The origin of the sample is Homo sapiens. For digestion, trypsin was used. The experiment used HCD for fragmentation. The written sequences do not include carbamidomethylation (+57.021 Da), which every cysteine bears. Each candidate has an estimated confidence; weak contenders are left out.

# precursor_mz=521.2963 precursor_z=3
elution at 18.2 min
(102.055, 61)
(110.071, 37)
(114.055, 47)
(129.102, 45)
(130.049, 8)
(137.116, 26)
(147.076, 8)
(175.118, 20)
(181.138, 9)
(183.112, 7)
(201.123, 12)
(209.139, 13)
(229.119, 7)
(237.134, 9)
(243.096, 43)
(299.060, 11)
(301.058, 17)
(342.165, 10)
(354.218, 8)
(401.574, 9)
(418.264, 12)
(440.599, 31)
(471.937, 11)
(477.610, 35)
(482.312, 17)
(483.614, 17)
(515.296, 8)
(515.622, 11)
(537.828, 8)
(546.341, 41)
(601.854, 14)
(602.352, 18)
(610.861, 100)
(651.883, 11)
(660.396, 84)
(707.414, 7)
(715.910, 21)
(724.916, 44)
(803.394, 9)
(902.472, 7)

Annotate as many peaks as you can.
imm(E) (102.06) | b1+ (114.06) | y1+ (175.12) | int EV-CO (201.12) | int EV (229.12) | b2+ (243.10) | b3+ (342.17) | y5++ (354.22) | y6++ (418.26) | y10+++ (440.60) | y7++ (482.31) | y11+++ (483.61) | precursor-H2O+++ (515.30) | precursor-NH3+++ (515.62) | y8-NH3++ (537.83) | y8++ (546.34) | y9-H2O++ (601.85) | y9-NH3++ (602.35) | y9++ (610.86) | y10-NH3++ (651.88) | y10++ (660.40) | y11-H2O++ (715.91) | y11++ (724.92)

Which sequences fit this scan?
[Acetyl]-AEVEQKKKRTFR 0.99